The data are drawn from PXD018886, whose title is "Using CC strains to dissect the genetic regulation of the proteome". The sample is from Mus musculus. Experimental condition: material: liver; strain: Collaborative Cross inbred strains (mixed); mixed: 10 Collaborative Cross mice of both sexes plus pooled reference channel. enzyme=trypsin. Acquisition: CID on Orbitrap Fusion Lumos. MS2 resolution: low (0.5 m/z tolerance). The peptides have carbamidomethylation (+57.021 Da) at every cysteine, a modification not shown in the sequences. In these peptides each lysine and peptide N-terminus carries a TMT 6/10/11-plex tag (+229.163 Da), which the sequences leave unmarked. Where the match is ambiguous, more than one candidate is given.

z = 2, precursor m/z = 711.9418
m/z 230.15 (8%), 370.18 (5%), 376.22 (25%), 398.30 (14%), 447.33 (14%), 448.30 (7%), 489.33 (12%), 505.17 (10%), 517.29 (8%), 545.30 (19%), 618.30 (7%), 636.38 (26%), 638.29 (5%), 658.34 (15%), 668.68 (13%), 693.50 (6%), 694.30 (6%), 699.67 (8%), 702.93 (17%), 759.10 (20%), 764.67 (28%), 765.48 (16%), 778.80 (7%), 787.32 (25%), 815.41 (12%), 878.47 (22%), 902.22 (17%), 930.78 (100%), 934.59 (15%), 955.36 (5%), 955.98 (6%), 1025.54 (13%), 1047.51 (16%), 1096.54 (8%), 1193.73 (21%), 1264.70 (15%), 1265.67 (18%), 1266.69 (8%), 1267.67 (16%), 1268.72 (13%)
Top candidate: PAFLEFLK
Estimated confidence: confident
Not ruled out: none found
Elemental formula: C65[13C]8H113N11[15N]2O15 | Matched intensity: 39% | Bonds covered: 7 of 7 | Neutral mass: 1421.869 Da
Labelled peaks: 370.18 is a2, 376.22 is y1, 398.30 is b2, 489.33 is y2, 517.29 is a3, 545.30 is b3, 618.30 is y3-H2O, 636.38 is y3, 658.34 is b4, 702.93 is prec-H2O^2+, 787.32 is b5, 878.47 is y5, 934.59 is b6, 1025.54 is y6, 1047.51 is b7, 1096.54 is y7